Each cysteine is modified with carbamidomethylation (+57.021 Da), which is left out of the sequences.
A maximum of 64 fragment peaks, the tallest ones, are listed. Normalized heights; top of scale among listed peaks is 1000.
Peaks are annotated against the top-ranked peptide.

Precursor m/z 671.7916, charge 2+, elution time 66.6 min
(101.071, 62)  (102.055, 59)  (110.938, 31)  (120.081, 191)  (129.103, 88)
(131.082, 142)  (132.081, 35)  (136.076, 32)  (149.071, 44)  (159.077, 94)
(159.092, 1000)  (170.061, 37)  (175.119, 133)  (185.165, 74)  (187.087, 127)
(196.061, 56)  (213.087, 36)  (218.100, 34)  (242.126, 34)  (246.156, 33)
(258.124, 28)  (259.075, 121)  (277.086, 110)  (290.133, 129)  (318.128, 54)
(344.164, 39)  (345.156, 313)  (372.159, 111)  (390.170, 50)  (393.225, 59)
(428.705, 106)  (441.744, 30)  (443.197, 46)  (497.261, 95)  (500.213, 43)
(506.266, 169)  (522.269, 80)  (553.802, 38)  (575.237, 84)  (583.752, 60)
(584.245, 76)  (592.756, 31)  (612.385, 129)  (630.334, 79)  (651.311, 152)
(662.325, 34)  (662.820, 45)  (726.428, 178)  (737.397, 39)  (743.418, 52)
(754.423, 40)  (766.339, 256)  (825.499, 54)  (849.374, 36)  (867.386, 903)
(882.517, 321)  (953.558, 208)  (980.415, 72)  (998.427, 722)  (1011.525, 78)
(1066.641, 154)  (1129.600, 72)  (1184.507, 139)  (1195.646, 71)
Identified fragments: 102.06 is Imm-E, 120.08 is Imm-F, 131.08 is a2, 159.08 is b2, 159.09 is Imm-W, 175.12 is y1, 246.16 is y2, 258.12 is int(AW), 290.13 is int(WM-CO), 318.13 is int(WM), 345.16 is b3, 393.23 is y3, 522.27 is y4, 583.75 is y9-H2O(2+), 584.25 is y9-NH3(2+), 592.76 is y9(2+), 651.31 is y5, 766.34 is y6, 849.37 is y7-H2O, 867.39 is y7, 980.42 is y8-H2O, 998.43 is y8, 1184.51 is y9
Best hit: SAWMTDEEFAR
Estimated confidence: almost certain
Molecular formula: C58H83N15O20S
Precursor error: +2.0 ppm
Explained intensity: 59%
Measured neutral mass: 1341.569 Da
Looks chimeric with: EM(ox)LAGVNPNLIR (2+, m/z 671.86): 277.09 is b2, 390.17 is b3, 612.39 is y5, 726.43 is y6, 825.50 is y7, 882.52 is y8, 953.56 is y9, 1066.64 is y10

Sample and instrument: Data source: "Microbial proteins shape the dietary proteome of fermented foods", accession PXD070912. Sample conditions: material: tempeh; extract: SDS lysate, S-Trap tryptic peptides. Digested with trypsin. Instrument: Orbitrap Exploris 480; fragmentation: HCD.